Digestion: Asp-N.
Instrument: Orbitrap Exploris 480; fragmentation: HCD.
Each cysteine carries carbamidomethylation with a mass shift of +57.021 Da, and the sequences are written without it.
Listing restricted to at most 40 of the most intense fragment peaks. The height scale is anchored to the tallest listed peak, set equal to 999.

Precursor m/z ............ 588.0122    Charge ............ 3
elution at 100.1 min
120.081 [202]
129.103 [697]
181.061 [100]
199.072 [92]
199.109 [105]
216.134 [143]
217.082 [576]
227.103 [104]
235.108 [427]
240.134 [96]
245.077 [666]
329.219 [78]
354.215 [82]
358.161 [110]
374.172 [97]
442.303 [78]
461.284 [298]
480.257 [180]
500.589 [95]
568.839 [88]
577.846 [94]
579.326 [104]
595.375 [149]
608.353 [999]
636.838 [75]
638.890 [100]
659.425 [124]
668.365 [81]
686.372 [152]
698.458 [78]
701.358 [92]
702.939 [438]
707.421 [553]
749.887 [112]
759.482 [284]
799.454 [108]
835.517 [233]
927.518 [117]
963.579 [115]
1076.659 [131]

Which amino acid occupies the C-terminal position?
Lysine [K].

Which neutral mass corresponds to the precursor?
In daltons, 1761.015, from (m/z − 1.00728) × 3.

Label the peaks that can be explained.
120.08 F immonium
129.10 y1-H2O
216.13 internal-SK
217.08 a2
245.08 b2
329.22 internal-LSK
354.22 y6^2+
358.16 b3
442.30 internal-LSKI
461.28 y4
568.84 b10-H2O^2+
577.85 b10^2+
595.38 y10^2+
608.35 y5
659.43 y11^2+
668.37 b6-H2O
686.37 b6
702.94 y12^2+
707.42 y6
759.48 y13^2+
799.45 b7
835.52 y7
927.52 b8
963.58 y8
1076.66 y9

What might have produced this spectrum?
DELSKIIQKVFASRK
P(correct): 0.99

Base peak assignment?
m/z 608.353: y5, the last 5 residues (FASRK), charge 1+.

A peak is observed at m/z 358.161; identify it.
The peak at m/z 358.161 is the ion b3, which here means the first 3 residues (DEL), charge 1+.

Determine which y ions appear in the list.
y4, y5, y6, y7, y8, y9, y10, y11, y12 and y13.